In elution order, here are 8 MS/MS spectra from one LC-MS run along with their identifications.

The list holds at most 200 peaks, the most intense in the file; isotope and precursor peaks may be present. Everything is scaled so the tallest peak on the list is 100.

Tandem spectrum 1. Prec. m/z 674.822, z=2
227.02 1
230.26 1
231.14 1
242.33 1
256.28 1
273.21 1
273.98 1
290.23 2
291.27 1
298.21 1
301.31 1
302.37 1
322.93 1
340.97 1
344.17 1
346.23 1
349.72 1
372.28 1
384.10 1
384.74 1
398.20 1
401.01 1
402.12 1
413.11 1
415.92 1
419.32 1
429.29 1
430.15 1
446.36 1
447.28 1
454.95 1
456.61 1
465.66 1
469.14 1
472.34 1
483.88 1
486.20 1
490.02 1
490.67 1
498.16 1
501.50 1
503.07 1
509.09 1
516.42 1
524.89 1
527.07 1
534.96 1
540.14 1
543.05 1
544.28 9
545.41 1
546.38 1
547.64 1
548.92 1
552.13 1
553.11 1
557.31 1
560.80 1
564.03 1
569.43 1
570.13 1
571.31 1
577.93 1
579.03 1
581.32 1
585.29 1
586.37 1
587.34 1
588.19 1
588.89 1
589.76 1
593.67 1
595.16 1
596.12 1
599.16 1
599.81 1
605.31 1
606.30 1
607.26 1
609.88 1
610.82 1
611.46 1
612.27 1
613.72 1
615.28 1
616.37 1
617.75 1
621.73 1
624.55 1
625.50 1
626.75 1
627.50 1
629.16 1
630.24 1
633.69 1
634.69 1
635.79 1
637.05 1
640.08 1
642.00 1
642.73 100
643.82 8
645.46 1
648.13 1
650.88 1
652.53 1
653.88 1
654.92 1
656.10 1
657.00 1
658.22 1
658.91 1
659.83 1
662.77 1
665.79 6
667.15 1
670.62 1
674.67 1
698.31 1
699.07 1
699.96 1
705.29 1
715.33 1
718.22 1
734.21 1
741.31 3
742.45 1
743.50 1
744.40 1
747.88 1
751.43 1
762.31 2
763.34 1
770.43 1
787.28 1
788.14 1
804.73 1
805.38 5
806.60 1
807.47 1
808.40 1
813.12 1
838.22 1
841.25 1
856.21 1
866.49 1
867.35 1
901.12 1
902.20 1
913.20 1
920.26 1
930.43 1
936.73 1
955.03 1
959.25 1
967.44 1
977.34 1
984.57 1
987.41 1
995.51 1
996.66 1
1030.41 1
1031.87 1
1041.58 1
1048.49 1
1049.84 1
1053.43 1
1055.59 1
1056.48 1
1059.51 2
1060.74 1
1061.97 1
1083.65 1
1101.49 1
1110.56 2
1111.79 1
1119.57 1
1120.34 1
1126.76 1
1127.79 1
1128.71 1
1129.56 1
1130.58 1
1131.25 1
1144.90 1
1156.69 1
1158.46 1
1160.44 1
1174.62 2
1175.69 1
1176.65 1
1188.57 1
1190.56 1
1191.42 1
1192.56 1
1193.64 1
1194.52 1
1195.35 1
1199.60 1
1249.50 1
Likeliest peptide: [+229.1629]-AAGDAM[+15.9949]PAEDR (highly likely)
Peaks accounted for:
- b4, 544.28
- b4 iso1, 545.41
- precursor-H2O²⁺, 665.79
- y7, 805.38
- b10, 1174.62
- b10 iso1, 1175.69

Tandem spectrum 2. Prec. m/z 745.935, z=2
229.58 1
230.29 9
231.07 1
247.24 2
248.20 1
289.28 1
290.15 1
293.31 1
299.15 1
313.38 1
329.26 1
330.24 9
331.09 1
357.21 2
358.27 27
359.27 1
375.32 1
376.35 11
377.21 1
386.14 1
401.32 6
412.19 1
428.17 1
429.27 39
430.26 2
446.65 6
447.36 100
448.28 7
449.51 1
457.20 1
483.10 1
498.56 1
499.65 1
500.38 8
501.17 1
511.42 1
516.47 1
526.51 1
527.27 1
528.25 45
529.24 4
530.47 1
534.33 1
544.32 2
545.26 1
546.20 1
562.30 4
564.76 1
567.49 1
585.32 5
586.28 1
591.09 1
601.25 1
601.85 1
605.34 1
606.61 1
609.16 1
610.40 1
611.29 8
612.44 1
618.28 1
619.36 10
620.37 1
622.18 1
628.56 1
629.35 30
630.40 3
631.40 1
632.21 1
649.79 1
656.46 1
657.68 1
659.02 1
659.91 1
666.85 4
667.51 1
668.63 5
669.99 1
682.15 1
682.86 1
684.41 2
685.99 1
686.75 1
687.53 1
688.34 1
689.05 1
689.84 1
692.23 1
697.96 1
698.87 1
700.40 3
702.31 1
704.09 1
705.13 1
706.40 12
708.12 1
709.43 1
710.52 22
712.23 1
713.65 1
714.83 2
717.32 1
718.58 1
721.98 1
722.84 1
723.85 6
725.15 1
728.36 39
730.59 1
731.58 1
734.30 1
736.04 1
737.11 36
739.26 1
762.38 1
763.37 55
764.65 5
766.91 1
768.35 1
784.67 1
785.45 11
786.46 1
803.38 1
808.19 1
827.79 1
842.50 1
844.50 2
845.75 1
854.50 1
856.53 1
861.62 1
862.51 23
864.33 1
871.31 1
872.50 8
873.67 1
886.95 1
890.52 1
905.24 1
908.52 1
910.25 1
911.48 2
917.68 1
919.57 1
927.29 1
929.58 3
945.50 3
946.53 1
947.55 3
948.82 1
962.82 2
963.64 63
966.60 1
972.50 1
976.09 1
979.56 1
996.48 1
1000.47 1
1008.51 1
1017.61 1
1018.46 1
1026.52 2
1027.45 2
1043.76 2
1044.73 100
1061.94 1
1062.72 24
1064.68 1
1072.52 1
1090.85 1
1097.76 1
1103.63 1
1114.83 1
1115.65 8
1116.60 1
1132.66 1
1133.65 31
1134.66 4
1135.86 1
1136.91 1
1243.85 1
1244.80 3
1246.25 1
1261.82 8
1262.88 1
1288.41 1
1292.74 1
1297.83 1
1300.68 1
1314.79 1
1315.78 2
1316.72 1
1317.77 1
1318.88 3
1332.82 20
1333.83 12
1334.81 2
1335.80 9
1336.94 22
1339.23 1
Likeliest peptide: [+229.1629]-QAVTVGSGDAK[+229.1629] (almost certain)
Peaks accounted for:
- a1, 330.24
- b1, 358.27
- b1 iso1, 359.27
- y1, 376.35
- y1 iso1, 377.21
- a2, 401.32
- b2, 429.27
- b2 iso1, 430.26
- y2, 447.36
- y2 iso1, 448.28
- a3, 500.38
- b3, 528.25
- b3 iso1, 529.24
- y3, 562.30
- b4-H2O, 611.29
- b4-H2O iso1, 612.44
- y4, 619.36
- y4 iso1, 620.37
- b4, 629.35
- b4 iso1, 630.40
- a5, 700.40
- y5, 706.40
- b5-H2O, 710.52
- b5, 728.36
- precursor-H2O²⁺, 737.11
- y6, 763.37
- b6, 785.45
- b6 iso1, 786.46
- y7, 862.51
- b7, 872.50
- b7 iso1, 873.67
- b8, 929.58
- y8-H2O, 945.50
- y8-H2O iso1, 946.53
- y8, 963.64
- b9-NH3, 1027.45
- b9, 1044.73
- y9, 1062.72
- b10, 1115.65
- b10 iso1, 1116.60
- y10, 1133.65
- y10 iso1, 1134.66

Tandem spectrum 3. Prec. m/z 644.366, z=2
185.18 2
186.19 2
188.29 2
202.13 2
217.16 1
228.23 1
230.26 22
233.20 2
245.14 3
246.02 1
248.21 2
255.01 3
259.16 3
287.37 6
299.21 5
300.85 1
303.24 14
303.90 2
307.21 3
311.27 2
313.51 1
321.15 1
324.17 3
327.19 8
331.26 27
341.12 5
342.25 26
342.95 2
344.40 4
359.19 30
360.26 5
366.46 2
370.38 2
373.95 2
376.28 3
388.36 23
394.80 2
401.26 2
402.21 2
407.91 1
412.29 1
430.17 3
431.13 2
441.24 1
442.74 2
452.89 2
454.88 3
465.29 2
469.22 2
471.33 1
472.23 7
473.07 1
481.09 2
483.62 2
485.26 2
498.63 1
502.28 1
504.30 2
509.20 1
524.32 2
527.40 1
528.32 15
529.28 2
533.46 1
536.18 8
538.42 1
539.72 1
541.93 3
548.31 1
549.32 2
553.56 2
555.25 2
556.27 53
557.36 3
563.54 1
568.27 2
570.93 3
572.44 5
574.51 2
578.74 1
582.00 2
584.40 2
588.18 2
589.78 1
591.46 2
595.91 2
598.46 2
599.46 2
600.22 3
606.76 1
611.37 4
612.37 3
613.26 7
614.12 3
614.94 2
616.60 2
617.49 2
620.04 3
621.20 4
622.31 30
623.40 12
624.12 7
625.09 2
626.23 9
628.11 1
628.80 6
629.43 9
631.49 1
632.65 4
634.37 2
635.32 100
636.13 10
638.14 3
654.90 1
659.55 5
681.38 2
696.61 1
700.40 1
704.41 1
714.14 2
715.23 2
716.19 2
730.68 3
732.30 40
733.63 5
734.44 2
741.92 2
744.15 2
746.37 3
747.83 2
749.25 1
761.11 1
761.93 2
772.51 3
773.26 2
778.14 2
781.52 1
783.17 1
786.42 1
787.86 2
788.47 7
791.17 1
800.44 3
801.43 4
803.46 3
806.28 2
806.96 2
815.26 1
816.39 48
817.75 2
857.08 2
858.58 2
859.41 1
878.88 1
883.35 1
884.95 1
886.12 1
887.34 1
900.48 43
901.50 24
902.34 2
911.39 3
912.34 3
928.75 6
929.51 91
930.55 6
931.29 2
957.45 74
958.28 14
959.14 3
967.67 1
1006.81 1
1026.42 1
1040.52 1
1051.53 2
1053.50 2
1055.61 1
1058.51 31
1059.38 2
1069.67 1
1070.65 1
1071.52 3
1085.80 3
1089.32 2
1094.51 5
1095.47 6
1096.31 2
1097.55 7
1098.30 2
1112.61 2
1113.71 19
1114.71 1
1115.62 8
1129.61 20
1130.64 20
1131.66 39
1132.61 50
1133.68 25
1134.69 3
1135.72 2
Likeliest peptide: [+229.1629]-TGPAPYIPSR (almost certain)
Peaks accounted for:
- y2-NH3, 245.14
- a1, 303.24
- b1, 331.26
- y3-NH3, 342.25
- y3, 359.19
- b2, 388.36
- y4, 472.23
- y4 iso1, 473.07
- a4, 528.32
- b4, 556.27
- b4 iso1, 557.36
- y6, 732.30
- a6, 788.47
- y7, 803.46
- b6, 816.39
- y8, 900.48
- y8 iso1, 901.50
- b7, 929.51
- b7 iso1, 930.55
- y9, 957.45
- y9 iso1, 958.28
- b9, 1113.71
- b9 iso1, 1114.71

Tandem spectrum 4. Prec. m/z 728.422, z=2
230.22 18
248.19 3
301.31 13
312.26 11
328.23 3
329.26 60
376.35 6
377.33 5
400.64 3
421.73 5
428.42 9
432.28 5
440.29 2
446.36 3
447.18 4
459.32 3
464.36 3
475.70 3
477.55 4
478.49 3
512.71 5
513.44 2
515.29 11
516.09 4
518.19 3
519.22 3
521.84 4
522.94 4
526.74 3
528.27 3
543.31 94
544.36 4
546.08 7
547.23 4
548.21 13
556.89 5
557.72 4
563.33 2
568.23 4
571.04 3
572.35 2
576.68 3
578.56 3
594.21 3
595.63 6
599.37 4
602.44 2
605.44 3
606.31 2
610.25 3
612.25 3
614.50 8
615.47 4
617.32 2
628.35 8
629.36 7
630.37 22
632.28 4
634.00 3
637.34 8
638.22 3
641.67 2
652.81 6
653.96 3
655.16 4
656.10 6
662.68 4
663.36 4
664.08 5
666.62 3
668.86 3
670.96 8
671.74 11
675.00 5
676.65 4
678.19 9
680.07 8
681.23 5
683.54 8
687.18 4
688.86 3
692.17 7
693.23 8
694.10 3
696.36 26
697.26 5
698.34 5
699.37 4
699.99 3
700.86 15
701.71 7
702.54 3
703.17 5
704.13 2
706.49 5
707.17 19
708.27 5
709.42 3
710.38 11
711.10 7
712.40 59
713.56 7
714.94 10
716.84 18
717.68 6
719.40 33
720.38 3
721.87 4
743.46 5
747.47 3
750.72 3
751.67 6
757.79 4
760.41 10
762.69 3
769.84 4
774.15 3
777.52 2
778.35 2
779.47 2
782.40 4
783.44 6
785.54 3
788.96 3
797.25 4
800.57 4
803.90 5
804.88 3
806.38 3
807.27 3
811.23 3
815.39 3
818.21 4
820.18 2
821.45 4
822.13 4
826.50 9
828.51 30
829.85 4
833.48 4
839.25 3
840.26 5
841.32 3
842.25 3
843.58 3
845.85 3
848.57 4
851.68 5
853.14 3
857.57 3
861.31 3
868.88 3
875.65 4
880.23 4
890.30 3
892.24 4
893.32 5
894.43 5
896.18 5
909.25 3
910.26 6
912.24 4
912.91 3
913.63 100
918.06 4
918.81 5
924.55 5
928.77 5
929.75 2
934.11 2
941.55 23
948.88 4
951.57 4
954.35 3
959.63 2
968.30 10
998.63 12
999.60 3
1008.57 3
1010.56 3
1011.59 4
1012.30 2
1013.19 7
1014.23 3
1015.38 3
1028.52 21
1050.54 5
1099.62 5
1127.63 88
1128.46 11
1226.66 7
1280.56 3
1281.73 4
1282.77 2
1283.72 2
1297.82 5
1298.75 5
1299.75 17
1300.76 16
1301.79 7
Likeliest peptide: [+229.1629]-VVDSVVLGEPGR (almost certain)
Peaks accounted for:
- a1, 301.31
- y3-NH3, 312.26
- b1 or y3, 329.26
- b2, 428.42
- y5, 515.29
- b3, 543.31
- b3 iso1, 544.36
- y6, 628.35
- b4, 630.37
- y7-NH3, 710.38
- precursor-H2O²⁺, 719.40
- y8, 826.50
- b6, 828.51
- y9, 913.63
- b7, 941.55
- b8, 998.63
- b8 iso1, 999.60
- y10-H2O, 1010.56
- y10, 1028.52
- y11, 1127.63
- y11 iso1, 1128.46
- b11, 1281.73
- b11 iso1, 1282.77

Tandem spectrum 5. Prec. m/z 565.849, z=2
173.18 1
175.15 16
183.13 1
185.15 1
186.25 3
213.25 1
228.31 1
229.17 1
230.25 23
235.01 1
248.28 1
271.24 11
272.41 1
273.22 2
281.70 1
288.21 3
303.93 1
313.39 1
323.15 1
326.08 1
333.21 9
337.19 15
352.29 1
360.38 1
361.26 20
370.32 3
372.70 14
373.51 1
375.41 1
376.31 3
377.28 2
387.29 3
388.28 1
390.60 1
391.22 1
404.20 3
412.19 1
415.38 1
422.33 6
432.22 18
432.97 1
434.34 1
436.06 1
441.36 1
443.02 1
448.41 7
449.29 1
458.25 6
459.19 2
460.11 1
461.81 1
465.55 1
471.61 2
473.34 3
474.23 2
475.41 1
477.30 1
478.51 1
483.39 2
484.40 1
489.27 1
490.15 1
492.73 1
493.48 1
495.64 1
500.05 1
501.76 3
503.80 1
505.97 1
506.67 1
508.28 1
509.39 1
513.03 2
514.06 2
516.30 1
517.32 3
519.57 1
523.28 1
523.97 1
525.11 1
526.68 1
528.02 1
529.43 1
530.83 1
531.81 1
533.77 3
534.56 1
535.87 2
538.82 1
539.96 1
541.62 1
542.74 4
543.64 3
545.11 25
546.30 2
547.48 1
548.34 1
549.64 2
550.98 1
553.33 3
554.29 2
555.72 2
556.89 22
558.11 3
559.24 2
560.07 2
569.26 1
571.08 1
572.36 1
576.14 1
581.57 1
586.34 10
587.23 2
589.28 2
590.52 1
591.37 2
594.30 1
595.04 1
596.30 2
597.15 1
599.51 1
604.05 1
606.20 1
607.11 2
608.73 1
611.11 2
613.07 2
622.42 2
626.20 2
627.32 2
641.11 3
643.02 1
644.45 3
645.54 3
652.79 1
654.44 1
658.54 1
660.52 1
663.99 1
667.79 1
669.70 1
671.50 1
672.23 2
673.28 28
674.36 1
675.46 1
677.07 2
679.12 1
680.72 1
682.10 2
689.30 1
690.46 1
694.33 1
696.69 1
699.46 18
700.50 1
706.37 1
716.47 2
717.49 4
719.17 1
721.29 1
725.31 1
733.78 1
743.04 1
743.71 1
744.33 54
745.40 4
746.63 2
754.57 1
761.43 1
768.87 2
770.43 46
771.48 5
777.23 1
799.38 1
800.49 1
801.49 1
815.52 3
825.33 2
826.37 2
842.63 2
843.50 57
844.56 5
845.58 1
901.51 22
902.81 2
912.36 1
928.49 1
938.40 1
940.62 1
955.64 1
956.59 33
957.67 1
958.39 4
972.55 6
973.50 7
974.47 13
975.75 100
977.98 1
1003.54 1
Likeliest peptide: [+229.1629]-MALQAVLR (almost certain)
Peaks accounted for:
- y1, 175.15
- y2-NH3, 271.24
- y2, 288.21
- a1, 333.21
- b1, 361.26
- y3, 387.29
- y3 iso1, 388.28
- a2, 404.20
- b2, 432.22
- y4, 458.25
- y4 iso1, 459.19
- a3, 517.32
- b3, 545.11
- b3 iso1, 546.30
- precursor-H2O²⁺, 556.89
- y5, 586.34
- y5 iso1, 587.23
- b4, 673.28
- b4 iso1, 674.36
- y6, 699.46
- y6 iso1, 700.50
- b5, 744.33
- b5 iso1, 745.40
- y7, 770.43
- y7 iso1, 771.48
- a6, 815.52
- b6, 843.50
- b6 iso1, 844.56
- b7, 956.59
- b7 iso1, 957.67

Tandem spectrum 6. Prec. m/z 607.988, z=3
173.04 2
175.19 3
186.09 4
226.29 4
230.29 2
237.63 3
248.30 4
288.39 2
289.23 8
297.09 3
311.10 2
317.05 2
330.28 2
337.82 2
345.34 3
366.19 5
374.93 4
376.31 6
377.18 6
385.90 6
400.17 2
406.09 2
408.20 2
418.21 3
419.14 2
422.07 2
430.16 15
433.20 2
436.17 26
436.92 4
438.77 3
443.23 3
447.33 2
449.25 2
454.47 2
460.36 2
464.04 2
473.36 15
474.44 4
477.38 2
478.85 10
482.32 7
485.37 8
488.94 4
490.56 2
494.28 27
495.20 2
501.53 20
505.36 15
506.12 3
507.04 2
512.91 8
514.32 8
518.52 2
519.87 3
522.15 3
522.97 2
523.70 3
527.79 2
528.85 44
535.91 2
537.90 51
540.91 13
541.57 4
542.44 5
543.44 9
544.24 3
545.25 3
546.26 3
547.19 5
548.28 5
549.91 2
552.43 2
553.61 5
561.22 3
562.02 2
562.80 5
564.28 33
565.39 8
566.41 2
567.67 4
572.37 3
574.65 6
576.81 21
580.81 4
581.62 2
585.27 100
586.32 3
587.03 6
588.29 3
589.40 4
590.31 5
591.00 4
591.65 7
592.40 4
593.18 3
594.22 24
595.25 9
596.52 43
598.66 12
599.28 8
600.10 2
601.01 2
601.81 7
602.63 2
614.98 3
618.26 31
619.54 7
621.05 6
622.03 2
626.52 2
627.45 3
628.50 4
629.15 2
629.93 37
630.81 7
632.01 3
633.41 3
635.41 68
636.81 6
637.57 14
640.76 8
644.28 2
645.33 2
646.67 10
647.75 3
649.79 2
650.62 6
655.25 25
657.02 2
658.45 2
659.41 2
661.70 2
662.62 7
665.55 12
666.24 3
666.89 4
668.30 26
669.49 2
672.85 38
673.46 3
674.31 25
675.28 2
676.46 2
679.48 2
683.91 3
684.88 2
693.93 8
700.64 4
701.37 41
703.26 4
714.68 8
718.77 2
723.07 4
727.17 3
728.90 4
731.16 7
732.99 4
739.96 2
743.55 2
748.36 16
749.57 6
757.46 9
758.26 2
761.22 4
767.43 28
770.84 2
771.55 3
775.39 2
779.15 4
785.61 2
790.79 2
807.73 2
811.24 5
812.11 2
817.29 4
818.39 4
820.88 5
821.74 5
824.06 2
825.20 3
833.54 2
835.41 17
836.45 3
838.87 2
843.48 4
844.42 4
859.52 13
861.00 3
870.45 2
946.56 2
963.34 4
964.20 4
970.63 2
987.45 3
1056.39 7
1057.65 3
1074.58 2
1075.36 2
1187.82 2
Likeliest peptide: [+229.1629]-AELMGQQSLAQFNR (almost certain)
Peaks accounted for:
- y2, 289.23
- b2, 430.16
- y3, 436.17
- y8-H2O²⁺, 473.36
- b7²⁺, 494.28
- b8-H2O²⁺, 528.85
- b8²⁺, 537.90
- b3, 543.44
- b3 iso1, 544.24
- y4, 564.28
- y4 iso1, 565.39
- b9-H2O²⁺, 585.27
- b9²⁺, 594.22
- y5-NH3, 618.26
- b10²⁺, 629.93
- y5, 635.41
- y11²⁺, 640.76
- b4, 674.31
- b4 iso1, 675.28
- y6, 748.36
- b12²⁺, 767.43
- y7, 835.41
- y7 iso1, 836.45
- b6, 859.52
- b7, 987.45

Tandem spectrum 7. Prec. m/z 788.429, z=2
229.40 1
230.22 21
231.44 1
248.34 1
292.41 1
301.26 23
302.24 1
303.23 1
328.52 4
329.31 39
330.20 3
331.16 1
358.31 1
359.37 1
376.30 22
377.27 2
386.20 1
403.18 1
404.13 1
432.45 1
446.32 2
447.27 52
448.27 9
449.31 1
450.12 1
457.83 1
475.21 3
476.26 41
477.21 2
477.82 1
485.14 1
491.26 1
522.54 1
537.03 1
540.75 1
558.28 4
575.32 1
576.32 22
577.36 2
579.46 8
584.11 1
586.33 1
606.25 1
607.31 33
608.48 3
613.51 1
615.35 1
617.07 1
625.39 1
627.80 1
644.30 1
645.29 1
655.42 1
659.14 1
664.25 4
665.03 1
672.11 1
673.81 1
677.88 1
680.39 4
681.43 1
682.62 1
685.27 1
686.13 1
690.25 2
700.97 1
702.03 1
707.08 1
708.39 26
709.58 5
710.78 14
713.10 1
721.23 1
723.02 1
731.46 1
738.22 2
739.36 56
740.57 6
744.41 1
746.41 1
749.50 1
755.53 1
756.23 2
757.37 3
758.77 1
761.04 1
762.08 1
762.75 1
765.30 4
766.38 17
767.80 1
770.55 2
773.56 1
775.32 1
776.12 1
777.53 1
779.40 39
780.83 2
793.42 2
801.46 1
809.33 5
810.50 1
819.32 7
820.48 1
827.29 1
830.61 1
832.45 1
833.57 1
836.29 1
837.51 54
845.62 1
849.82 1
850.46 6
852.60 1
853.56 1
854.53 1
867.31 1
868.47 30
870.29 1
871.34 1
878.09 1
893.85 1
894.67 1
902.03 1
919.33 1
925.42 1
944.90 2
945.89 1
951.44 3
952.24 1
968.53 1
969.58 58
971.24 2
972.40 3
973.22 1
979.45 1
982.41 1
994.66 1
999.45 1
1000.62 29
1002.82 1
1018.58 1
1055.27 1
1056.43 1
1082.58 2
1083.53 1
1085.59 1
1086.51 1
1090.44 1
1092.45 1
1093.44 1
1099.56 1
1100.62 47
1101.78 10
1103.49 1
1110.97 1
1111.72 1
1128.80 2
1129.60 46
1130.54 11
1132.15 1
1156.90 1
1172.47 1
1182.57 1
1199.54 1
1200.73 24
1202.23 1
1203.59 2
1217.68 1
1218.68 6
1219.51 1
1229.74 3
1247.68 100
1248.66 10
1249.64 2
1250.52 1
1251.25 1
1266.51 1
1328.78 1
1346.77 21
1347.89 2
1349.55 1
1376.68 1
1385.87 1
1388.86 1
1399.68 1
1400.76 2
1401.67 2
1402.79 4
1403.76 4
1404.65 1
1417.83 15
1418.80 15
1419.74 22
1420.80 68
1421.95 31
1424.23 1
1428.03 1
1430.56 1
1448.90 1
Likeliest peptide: [+229.1629]-VFMTEYEAK[+229.1629] (almost certain)
Peaks accounted for:
- a1, 301.26
- b1, 329.31
- y1, 376.30
- y1 iso1, 377.27
- y2, 447.27
- b2, 476.26
- b2 iso1, 477.21
- y3, 576.32
- y3 iso1, 577.36
- a3, 579.46
- b3, 607.31
- b3 iso1, 608.48
- a4, 680.39
- b4, 708.39
- b4 iso1, 709.58
- y4, 739.36
- precursor-H2O²⁺, 779.40
- b5-H2O, 819.32
- b5-H2O iso1, 820.48
- b5, 837.51
- y5-H2O, 850.46
- y5, 868.47
- y6-H2O, 951.44
- y6-H2O iso1, 952.24
- y6, 969.58
- b6, 1000.62
- y7, 1100.62
- y7 iso1, 1101.78
- b7, 1129.60
- b7 iso1, 1130.54
- b8, 1200.73
- y8-H2O, 1229.74
- y8, 1247.68
- y8 iso1, 1248.66

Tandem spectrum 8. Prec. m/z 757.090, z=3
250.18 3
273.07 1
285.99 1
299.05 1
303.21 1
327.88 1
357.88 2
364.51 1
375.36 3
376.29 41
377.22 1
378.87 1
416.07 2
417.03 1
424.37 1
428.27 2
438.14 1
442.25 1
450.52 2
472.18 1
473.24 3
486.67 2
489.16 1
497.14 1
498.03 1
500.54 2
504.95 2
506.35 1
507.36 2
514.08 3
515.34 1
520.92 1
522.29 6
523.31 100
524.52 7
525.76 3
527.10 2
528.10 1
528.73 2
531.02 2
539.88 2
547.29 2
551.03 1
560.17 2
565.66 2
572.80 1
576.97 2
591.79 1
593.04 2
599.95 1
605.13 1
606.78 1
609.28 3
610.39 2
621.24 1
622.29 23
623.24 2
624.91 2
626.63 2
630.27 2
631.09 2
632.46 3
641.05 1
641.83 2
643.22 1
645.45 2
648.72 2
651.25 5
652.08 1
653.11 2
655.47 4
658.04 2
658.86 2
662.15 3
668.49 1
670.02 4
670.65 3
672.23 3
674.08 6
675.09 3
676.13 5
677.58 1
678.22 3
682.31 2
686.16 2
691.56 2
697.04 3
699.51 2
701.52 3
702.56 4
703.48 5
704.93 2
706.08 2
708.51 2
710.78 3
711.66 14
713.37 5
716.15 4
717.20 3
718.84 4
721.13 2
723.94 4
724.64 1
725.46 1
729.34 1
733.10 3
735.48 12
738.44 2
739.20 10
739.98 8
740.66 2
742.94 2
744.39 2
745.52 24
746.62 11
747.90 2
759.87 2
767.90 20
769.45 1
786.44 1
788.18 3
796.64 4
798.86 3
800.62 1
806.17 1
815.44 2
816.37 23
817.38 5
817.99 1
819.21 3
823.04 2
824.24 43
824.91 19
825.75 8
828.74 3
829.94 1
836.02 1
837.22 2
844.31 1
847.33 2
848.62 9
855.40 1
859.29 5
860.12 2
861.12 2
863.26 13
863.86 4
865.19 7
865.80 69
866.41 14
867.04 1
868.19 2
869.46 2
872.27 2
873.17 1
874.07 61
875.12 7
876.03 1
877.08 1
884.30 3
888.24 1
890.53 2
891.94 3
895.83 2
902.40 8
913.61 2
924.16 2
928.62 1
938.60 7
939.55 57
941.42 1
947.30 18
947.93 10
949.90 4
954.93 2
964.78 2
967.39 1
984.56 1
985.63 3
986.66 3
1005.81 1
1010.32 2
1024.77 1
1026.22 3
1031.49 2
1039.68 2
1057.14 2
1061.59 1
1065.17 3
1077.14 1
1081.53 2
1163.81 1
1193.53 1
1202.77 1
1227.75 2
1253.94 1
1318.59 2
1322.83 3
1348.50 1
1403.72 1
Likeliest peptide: [+229.1629]-EIDEFPTNM[+15.9949]VLLVFK[+229.1629] (almost certain)
Peaks accounted for:
- y1, 376.29
- y1 iso1, 377.22
- y2, 523.31
- y3, 622.29
- y3 iso1, 623.24
- y9²⁺, 655.47
- b10²⁺, 711.66
- y4, 735.48
- b11²⁺, 767.90
- b12²⁺, 824.24
- y5, 848.62
- b5, 863.26
- b13²⁺, 874.07

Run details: organism=Paratrimastix pyriformis. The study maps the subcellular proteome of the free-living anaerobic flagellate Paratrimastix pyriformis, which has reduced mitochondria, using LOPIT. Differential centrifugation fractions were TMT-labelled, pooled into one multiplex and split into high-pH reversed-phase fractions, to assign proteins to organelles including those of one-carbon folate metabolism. Conditions of this sample: material: cells; tmt channels: differential centrifugation subcellular fractions (LOPIT). Proteolysis was carried out with trypsin. Acquisition details: instrument Orbitrap Fusion, fragmentation CID. Expect fragment mass errors of up to 0.5 m/z.